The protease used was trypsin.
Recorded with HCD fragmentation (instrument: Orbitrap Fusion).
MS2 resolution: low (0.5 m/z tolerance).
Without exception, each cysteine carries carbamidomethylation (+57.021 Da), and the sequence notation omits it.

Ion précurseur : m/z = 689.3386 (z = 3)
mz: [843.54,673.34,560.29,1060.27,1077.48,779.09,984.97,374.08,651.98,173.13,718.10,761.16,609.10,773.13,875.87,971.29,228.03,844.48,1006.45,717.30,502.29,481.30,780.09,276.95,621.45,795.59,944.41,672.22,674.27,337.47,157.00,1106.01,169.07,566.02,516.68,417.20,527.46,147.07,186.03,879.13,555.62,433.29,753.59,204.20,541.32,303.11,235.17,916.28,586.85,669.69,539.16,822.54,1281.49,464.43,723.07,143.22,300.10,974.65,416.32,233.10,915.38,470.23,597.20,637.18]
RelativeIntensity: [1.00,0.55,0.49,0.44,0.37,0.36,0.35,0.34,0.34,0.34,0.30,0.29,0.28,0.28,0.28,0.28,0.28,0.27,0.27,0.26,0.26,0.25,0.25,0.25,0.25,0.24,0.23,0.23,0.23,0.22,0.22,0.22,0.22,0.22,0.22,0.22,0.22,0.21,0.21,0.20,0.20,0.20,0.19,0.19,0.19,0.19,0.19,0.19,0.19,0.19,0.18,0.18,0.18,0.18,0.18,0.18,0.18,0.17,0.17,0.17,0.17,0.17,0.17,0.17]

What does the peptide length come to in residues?
19 residues long.

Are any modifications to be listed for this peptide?
Affirmative: oxidation on M3.

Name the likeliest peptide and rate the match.
EEM[+15.9949]EEDPLAYGIISVAVGK - very strong, 99%

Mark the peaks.
mz,ion
147.07,y1
303.11,y3
374.08,y4
560.29,y6
673.34,y7
843.54,y9
1006.45,y10
1077.48,y11
539.16,y11²⁺
779.09,b6
1060.27,b9
186.03,y2-H2O
586.85,y12-H2O²⁺
761.16,b6-H2O
971.29,b8-H2O
674.27,y7 M+1
844.48,y9 M+1

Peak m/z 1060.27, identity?
The peak at m/z 1060.27 is b9: the first 9 residues (EEMEEDPLA), charge 1+.

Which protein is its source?
DAK2 domain fusion protein YloV (HMPREF0389_00868, D6GQ93), residues 315 to 333.